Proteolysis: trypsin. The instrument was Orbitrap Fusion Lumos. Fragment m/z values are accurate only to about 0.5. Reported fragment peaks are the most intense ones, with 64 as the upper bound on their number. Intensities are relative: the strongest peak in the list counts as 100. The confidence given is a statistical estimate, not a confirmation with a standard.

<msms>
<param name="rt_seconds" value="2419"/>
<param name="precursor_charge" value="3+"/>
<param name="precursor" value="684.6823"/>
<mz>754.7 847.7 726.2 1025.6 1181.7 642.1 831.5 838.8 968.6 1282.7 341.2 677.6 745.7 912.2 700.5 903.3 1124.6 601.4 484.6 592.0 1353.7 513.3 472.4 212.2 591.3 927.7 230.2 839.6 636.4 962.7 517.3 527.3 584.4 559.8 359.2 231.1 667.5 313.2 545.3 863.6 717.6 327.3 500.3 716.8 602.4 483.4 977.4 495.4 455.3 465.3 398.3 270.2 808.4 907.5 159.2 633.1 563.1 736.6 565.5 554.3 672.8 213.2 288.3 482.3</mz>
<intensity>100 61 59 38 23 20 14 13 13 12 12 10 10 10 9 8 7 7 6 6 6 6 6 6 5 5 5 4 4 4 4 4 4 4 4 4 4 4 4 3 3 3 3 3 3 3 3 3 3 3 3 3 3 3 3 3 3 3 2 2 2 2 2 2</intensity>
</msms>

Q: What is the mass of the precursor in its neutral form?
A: M = (m/z − 1.00728) × 3 = 2051.025 Da.

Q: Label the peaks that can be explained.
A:
- y2+, 288.3
- y4+, 472.4
- y5+, 601.4
- y6+, 700.5
- y7+, 831.5
- y8+, 968.6
- y9+, 1025.6
- y9++, 513.3
- y10+, 1124.6
- y10++, 563.1
- y11+, 1181.7
- y11++, 591.3
- y12+, 1282.7
- y13+, 1353.7
- y13++, 677.6
- y15++, 754.7
- y16++, 847.7
- y17++, 912.2
- y18++, 962.7
- b3+, 230.2
- b4+, 359.2
- b5+, 545.3
- y2-H2O+, 270.2
- y15-H2O++, 745.7
- y16-H2O++, 838.8
- b3-H2O+, 212.2
- b4-H2O+, 341.2
- b5-H2O+, 527.3
- a5+, 517.3
- y12++ or y18+++, 642.1
- y14++ or b15++, 726.2
- imm. W, 159.2

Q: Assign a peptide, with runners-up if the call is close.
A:
1. GATEWGPATGVGHMVEAILR | 0.99

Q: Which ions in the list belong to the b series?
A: b3, b4 and b5.